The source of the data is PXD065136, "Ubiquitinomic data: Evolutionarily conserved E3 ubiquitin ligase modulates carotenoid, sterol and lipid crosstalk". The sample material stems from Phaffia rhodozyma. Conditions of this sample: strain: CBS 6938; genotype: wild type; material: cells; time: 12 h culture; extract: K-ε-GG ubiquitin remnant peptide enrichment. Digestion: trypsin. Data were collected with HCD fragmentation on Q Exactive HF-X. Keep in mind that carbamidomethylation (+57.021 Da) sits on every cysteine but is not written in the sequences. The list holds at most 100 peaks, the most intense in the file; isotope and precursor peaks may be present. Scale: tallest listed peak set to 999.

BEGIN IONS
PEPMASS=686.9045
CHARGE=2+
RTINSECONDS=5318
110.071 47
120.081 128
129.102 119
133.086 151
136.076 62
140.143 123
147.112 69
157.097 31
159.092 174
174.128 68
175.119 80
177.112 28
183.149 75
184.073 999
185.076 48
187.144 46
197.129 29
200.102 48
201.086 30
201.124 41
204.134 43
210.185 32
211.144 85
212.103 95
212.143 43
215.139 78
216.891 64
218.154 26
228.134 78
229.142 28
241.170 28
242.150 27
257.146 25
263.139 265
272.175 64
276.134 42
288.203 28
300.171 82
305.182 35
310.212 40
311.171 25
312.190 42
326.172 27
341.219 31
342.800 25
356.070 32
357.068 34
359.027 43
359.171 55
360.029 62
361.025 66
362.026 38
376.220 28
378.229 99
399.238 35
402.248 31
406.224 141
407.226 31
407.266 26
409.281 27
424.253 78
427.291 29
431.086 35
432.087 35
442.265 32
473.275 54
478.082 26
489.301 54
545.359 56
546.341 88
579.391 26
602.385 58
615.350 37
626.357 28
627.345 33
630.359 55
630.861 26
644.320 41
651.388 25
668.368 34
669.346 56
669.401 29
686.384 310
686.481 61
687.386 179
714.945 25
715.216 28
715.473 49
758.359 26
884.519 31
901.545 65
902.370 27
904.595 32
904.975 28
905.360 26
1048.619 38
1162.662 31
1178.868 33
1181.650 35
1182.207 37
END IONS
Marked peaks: 147.11 y1 +K; 204.13 y2 +G; 305.18 y3 +T; 376.22 y4 +A; 489.30 y5 +L; 602.39 y6 +I; 715.47 y7 +L; 901.55 y8 +W; 1048.62 y9 +F; 1162.66 y10 +N; 630.36 y11(2+) +P; 211.14 b2 +IP; 129.10 y1-H2O; 183.15 a2; 120.08 imm F; 159.09 imm W; 630.86 y11(2+) 13C
Best hit: IPNFWLILATGK
ID confidence: 99%
Elemental formula: C68H105N15O15
Share of listed intensity explained: 17%
Bonds covered: 11 of 11
Protein: RNA helicase (A0A0F7SVN7)
Organism: Phaffia rhodozyma